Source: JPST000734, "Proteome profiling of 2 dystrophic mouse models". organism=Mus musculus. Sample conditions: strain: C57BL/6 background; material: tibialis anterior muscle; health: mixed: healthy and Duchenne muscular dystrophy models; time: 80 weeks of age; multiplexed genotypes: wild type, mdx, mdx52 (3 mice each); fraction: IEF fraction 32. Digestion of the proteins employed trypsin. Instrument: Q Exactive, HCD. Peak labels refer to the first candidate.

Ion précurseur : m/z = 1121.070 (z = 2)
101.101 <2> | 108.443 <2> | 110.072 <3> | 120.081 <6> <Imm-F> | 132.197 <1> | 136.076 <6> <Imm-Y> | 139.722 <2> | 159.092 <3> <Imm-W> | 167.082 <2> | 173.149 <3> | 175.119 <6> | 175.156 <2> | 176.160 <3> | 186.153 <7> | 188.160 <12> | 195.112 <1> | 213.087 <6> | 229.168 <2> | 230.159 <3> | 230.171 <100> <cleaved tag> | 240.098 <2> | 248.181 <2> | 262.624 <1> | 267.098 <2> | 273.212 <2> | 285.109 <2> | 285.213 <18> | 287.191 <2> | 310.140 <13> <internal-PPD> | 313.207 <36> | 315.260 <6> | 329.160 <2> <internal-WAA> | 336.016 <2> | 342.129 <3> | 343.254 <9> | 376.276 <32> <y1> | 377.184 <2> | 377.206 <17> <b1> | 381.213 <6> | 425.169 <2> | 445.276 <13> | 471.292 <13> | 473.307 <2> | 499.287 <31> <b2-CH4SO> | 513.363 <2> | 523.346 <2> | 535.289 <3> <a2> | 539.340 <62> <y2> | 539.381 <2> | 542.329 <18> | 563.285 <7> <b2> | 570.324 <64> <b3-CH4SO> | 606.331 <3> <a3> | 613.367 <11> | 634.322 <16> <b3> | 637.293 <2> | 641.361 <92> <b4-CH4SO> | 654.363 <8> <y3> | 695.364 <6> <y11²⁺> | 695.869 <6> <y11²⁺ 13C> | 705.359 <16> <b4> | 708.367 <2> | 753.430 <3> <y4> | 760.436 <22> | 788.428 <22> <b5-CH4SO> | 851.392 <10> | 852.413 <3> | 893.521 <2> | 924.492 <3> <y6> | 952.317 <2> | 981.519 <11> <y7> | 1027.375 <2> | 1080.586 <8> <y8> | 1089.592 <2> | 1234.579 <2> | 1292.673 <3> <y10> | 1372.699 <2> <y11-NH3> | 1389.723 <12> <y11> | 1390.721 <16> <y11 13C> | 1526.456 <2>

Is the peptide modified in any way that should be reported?
Yes. Modification entry: a TMT 6/10/11-plex tag on the N-terminus, oxidation on M1 and a TMT 6/10/11-plex tag on K16.

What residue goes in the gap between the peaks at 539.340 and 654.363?
Measured gap 115.023 versus residue mass 115.027: a match to aspartate (D).

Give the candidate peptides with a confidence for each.
[+229.1629]-M[+15.9949]WAAFPPDVGGNVDYK[+229.1629]
Estimated probability: 0.90

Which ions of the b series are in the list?
b1, b2, b3 and b4.

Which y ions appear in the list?
y1, y2, y3, y4, y6, y7, y8, y10 and y11.

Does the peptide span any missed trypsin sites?
It has none.

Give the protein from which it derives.
Myosin regulatory light chain 11 (Myl11, P97457), residues 139 to 154 (other genes whose proteins hold it: 1).